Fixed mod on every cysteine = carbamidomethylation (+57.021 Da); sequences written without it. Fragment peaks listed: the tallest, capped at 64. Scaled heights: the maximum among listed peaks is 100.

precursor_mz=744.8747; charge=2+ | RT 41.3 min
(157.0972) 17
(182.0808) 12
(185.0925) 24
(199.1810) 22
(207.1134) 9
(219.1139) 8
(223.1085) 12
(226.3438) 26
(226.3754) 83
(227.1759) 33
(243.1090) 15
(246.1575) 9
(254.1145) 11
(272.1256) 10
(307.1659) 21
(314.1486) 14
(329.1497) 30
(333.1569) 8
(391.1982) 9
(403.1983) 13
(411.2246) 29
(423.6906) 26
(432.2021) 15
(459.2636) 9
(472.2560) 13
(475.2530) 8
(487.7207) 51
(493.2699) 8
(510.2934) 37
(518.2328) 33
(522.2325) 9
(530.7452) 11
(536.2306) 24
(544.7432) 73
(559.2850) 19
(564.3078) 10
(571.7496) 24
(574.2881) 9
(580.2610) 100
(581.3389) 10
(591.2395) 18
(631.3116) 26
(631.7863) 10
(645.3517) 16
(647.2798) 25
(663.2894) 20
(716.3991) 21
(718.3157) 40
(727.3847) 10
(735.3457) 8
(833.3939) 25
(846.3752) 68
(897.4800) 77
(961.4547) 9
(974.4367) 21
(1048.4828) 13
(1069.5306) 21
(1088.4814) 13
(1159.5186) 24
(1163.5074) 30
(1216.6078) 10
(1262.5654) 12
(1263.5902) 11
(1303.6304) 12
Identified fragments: 663.2894 is y(6), 833.3939 is y(8) +GL, 961.4547 is y(9) +Q, 1048.4828 is y(10) +S, 1163.5074 is y(11) +D, 1262.5654 is y(12) +V, 631.7863 is y(12)^2, 227.1759 is b(2) +LL, 510.2934 is b(5)-H2O, 199.1810 is a(2)
Potential peptides:
#1 LLVDSQGLSGCSPR: 0.90
Calculated mass: 1487.7402 Da; Backbone bonds with an ion: 6 of 13; Protein match: SAM and SH3 domain-containing protein 1 (SASH1, O94885); Order taken from the database: G7-L8, S9-R14

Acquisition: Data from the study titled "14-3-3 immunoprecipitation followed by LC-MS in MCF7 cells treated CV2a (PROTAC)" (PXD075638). Organism: Homo sapiens. Enzymatic digestion was performed using trypsin. MS2 spectra: HCD, acquired on Orbitrap Exploris 480.